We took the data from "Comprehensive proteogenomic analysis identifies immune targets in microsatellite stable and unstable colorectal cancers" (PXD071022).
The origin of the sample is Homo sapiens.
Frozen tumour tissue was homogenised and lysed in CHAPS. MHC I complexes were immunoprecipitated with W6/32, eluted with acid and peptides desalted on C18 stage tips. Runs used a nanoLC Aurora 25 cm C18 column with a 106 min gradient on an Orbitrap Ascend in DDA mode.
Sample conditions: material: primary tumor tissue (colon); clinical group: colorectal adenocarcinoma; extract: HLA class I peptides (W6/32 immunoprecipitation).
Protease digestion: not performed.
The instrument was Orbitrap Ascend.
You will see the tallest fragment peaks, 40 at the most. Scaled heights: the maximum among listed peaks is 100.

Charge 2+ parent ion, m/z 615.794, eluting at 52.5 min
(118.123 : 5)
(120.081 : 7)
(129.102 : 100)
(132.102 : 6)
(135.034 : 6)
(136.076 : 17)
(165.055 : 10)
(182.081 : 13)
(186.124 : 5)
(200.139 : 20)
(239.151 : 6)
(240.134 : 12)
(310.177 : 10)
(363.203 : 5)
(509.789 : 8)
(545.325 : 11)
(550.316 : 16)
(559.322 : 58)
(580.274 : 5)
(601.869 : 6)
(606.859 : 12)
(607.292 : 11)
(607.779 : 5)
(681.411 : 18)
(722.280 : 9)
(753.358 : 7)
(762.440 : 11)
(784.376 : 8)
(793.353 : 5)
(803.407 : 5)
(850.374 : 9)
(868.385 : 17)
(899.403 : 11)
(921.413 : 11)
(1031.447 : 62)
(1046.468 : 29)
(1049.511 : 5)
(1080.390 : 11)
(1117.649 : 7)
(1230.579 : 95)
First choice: AKYDWEQKY (secure, 99%)
PTMs: none | Share of listed intensity explained: 42% | Backbone bonds with an ion: 7 of 8 | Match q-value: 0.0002 | Protein match: Enhancer of mRNA-decapping protein 4 (EDC4, Q6P2E9) | Measured neutral mass: 1229.573 Da | Residues the ladder does not order: W5-E6
Matched peaks:
m/z 136.076: immonium Y
m/z 182.081: y1+
m/z 200.139: b2+
m/z 310.177: y2+
m/z 363.203: b3+
m/z 580.274: y8++
m/z 753.358: y5+
m/z 793.353: b6+
m/z 850.374: y6-H2O+
m/z 868.385: y6+
m/z 921.413: b7+
m/z 1031.447: y7+
m/z 1049.511: b8+
m/z 1230.579: prec+